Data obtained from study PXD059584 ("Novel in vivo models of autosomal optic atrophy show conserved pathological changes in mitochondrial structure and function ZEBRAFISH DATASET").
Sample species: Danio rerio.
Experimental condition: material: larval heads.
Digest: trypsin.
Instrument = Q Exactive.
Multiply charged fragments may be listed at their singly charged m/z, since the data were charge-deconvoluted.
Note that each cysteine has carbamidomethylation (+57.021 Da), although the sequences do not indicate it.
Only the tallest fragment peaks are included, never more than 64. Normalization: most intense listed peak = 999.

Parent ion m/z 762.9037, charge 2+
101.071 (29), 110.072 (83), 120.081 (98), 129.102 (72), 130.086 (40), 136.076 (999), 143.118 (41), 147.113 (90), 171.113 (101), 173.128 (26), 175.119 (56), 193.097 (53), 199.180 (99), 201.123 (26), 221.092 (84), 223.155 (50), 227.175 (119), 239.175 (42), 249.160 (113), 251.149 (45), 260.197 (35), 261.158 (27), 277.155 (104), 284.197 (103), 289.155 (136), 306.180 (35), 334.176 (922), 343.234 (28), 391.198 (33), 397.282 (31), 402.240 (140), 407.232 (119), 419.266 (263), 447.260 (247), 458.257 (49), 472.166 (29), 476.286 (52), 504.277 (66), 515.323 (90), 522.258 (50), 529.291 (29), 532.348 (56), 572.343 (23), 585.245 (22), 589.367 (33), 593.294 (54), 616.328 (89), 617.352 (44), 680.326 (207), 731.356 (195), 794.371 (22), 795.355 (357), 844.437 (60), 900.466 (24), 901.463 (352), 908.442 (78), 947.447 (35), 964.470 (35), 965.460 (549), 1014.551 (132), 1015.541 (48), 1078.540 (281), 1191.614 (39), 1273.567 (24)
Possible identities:
1. IGYLLGLN(deam)SADM(ox)LK (99%)
Monoisotopic mass: 1523.7905 Da
Precursor error: +1.5 ppm
Matched intensity: 81%
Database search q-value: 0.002
Measured neutral mass: 1523.793 Da
Order not shown by the fragments: I1-G2
Identified fragments:
129.102,y1-18
130.086,y1-17
136.076,immonium Y
143.118,a2
147.113,y1
171.113,b2
193.097,internal GY-28
199.180,internal LL-28
221.092,internal GY
227.175,internal LL
249.160,internal YL-28
260.197,y2
277.155,internal YL
284.197,internal LLG
306.180,a3
334.176,b3
343.234,y3-64
397.282,internal LLGL
407.232,y3
419.266,a4
447.260,b4
458.257,y4-64
522.258,y4
593.294,y5
616.328,y6-64
680.326,y6
731.356,y7-64
795.355,y7
844.437,y8-64
901.463,y9-64
908.442,y8
947.447,y9-18
965.460,y9
1014.551,y10-64
1078.540,y10